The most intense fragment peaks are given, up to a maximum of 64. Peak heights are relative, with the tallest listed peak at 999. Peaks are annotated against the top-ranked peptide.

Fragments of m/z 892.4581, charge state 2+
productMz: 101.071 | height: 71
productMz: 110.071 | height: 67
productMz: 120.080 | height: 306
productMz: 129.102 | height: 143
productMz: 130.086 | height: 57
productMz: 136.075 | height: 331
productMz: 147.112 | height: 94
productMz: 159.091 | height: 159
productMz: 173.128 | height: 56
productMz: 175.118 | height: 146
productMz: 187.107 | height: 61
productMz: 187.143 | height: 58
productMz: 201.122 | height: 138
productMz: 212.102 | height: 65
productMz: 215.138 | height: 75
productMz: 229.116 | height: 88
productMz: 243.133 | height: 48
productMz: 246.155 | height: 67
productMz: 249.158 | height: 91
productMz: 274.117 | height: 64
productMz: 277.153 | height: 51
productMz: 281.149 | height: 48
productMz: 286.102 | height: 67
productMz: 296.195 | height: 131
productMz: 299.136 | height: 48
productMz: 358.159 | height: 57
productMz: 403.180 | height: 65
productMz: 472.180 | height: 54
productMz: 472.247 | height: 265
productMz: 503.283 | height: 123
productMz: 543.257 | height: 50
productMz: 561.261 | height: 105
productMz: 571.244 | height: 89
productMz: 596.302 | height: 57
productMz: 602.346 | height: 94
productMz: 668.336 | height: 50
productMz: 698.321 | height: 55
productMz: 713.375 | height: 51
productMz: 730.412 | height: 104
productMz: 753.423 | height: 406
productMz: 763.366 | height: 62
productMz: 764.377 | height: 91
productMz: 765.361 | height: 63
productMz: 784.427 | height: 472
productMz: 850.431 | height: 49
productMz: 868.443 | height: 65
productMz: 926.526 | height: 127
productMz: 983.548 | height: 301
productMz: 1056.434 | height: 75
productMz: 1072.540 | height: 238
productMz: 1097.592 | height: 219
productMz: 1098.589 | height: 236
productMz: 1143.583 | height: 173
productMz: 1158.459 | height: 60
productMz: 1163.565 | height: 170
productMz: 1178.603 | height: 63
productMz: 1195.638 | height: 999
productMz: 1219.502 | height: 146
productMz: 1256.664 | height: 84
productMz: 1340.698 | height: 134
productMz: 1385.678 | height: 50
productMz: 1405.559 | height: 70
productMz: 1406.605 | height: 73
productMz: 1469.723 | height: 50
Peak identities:
y1 +K 147.112
y4 +DQI 503.283
y5 +V 602.346
y6 +Q 730.412
y8 +PV 926.526
y9 +G 983.548
y10 +N 1097.592
y12 +GW 1340.698
y13 +E 1469.723
b2 +VT 201.122
y1-18 129.102
y1-17 130.086
y6-17 713.375
b3-18 296.195
b6-18 668.336
b11-18 1163.565
a2 173.128
Q immonium 101.071
W immonium 159.091
y10 isotope 1098.589
Ranking:
1. VTIEGWNGPVQVDQIK selected as M+1 (0.80)
Neutral mass: 1782.902 Da (M+1 peak)

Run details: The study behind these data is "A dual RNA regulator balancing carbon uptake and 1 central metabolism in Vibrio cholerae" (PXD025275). Organism(s): Vibrio cholerae O1 biovar El Tor str. N16961. Experimental condition: material: cell lysate immunoprecipitate; genotype: wild type with SPA-tagged vcdP over-expression plasmid; treatment: anti-FLAG pull-down; medium: LB; time: mid-log phase. Digestion was done with trypsin. Mass spectrometer: Q Exactive Plus. Fragmentation method: HCD.